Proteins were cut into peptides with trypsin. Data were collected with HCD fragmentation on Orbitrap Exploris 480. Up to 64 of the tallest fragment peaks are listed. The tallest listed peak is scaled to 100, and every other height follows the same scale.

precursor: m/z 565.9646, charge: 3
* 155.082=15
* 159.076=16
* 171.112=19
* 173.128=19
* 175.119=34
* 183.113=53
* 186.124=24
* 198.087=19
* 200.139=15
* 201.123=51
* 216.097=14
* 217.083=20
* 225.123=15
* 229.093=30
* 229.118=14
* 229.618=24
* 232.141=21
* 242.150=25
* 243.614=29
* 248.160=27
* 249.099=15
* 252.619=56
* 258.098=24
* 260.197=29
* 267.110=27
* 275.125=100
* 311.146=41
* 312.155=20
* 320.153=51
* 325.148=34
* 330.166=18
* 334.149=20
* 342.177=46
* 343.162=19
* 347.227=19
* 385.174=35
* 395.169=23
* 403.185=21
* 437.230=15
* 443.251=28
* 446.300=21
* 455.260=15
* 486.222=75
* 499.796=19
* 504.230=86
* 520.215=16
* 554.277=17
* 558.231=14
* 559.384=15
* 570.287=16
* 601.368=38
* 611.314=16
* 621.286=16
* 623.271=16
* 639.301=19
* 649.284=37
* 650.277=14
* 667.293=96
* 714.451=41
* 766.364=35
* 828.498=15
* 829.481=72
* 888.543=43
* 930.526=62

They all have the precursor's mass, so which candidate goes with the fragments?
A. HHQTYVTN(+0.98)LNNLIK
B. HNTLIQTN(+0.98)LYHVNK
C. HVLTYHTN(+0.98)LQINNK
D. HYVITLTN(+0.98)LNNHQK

Select A (HHQTYVTN(+0.98)LNNLIK). Matched b and y ions per candidate: 12 for A, 0 for B, 0 for C and 0 for D.

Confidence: 98%
Peak assignments: 173.128 -> internal VT-CO, 183.113 -> internal VT-H2O, 201.123 -> internal VT, 217.083 -> internal TN(+0.98), 229.093 -> internal NN, 229.118 -> internal N(+0.98)L, 243.614 -> b4-H2O++, 252.619 -> b4++, 260.197 -> y2, 275.125 -> b2, 312.155 -> internal TN(+0.98)L-H2O, 325.148 -> b5-H2O++, 330.166 -> internal TN(+0.98)L, 334.149 -> b5++, 342.177 -> internal LNN, 343.162 -> internal N(+0.98)LN, 385.174 -> b3-H2O, 403.185 -> b3, 455.260 -> internal LNNL, 486.222 -> b4-H2O, 504.230 -> b4, 601.368 -> y5, 639.301 -> a5, 649.284 -> b5-H2O, 667.293 -> b5, 714.451 -> y6, 766.364 -> b6, 829.481 -> y7, 930.526 -> y8